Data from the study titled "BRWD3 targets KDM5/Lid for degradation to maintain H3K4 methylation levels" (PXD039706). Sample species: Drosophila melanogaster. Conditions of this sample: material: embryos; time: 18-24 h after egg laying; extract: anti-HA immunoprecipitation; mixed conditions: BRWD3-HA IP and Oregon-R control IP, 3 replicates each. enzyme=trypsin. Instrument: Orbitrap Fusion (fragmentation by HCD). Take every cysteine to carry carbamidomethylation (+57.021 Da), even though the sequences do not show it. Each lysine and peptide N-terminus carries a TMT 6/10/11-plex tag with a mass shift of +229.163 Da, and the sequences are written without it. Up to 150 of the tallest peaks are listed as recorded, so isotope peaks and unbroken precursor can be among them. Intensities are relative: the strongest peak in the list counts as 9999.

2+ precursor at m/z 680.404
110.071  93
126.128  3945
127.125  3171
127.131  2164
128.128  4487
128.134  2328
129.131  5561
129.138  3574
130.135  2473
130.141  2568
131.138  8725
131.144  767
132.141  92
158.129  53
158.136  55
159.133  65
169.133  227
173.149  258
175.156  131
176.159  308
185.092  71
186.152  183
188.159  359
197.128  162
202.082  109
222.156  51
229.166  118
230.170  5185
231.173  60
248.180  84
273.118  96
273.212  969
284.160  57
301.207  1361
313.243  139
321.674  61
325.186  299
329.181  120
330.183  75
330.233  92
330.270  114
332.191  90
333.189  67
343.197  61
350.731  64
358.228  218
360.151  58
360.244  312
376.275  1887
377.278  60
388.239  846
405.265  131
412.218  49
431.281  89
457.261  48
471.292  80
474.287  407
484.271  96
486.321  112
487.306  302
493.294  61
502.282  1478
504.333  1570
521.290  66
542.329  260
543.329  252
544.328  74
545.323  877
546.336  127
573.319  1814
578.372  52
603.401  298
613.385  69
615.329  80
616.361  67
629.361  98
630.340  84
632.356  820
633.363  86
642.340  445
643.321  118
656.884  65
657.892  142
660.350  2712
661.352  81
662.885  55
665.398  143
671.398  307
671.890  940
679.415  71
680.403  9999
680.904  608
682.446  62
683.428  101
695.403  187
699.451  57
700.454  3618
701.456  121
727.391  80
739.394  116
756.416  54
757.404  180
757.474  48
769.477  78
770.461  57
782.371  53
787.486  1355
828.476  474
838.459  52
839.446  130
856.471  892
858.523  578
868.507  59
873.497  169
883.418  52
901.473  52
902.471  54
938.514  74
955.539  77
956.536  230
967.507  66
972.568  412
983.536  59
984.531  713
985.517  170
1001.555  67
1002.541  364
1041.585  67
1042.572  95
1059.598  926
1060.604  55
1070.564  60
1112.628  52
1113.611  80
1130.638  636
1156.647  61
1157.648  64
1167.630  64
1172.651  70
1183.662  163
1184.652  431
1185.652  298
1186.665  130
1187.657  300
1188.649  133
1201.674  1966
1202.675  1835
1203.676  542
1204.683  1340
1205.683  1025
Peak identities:
- tag reporter, 126.13
- tag reporter, 127.13
- tag reporter, 127.13
- tag reporter, 128.13
- tag reporter, 128.13
- tag reporter, 129.13
- tag reporter, 129.14
- tag reporter, 130.14
- tag reporter, 130.14
- tag reporter, 131.14
- tag reporter, 131.14
- tag reporter isotope, 132.14
- int. PV-CO, 169.13
- int. SP, 185.09
- int. PV, 197.13
- int. SN, 202.08
- whole tag, 230.17
- whole tag isotope, 231.17
- int. SNA, 273.12
- a1, 273.21
- int. SPV, 284.16
- b1, 301.21
- int. PVQ, 325.19
- y4 2+, 350.73
- int. SNAS, 360.15
- a2, 360.24
- y1, 376.28
- y1 isotope, 377.28
- b2, 388.24
- int. SPVQ, 412.22
- a3, 474.29
- b3-H2O, 484.27
- y2-H2O, 486.32
- y2-NH3, 487.31
- b3, 502.28
- y2, 504.33
- a4, 545.32
- b4, 573.32
- y3, 603.40
- a5, 632.36
- a5 isotope, 633.36
- b5-H2O, 642.34
- b5-NH3, 643.32
- b5, 660.35
- b5 isotope, 661.35
- prec-H2O 2+, 671.40
- prec-NH3 2+, 671.89
- prec 2+, 680.40
- prec 2+ isotope, 680.90
- y4-H2O, 682.45
- y4-NH3, 683.43
- y4, 700.45
- y4 isotope, 701.46
- b6-H2O, 739.39
- b6, 757.40
- y5-H2O, 769.48
- y5-NH3, 770.46
- y5, 787.49
- a7, 828.48
- b7-H2O, 838.46
- b7-NH3, 839.45
- b7, 856.47
- y6, 858.52
- y7-NH3, 955.54
- a8, 956.54
- b8-NH3, 967.51
- y7, 972.57
- b8, 984.53
- y8-H2O, 1041.59
- y8-NH3, 1042.57
- y8, 1059.60
- y8 isotope, 1060.60
Plausible peptides: {"ASNASPVQK": "99%"}
Modifications: only the fixed ones
Formula: C53[13C]8H104N14[15N]2O18
Monoisotopic mass: 1358.7924 Da
Cleavages seen: 8 of 8
Precursor neutral mass: 1358.793 Da